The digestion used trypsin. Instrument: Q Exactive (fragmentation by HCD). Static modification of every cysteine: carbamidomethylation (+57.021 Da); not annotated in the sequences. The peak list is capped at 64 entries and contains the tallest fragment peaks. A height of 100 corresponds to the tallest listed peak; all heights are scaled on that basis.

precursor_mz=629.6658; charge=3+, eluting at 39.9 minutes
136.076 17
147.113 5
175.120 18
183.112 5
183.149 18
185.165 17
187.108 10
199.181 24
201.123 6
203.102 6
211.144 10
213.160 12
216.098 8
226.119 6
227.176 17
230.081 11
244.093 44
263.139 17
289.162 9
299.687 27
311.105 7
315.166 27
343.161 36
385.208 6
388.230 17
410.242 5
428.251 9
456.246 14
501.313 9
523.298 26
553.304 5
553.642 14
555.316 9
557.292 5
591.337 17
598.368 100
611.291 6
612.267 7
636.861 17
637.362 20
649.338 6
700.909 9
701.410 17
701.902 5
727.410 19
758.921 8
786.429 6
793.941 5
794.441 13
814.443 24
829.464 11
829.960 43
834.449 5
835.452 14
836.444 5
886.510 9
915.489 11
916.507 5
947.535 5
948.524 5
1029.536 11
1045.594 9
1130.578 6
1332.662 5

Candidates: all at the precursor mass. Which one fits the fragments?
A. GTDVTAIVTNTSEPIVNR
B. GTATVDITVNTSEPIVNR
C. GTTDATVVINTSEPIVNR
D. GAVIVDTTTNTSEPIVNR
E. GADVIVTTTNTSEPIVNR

E, peptide GADVIVTTTNTSEPIVNR. b and y ions matched in the spectrum: 11 for A, 10 for B, 10 for C, 13 for D and 15 for E.

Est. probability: 0.99
Assigned peaks:
175.12: y1
183.11: internal-VT-H2O
183.15: internal-PI-CO
185.17: internal-VI-CO
201.12: internal-VT
203.10: internal-TT
211.14: internal-PI
213.16: internal-VI
216.10: a3
244.09: b3
289.16: y2
299.69: y5++
315.17: a4
343.16: b4
388.23: y3
428.25: a5
456.25: b5
501.31: y4
555.32: b6
598.37: y5
727.41: y6
814.44: y7
915.49: y8
1029.54: y9
1130.58: y10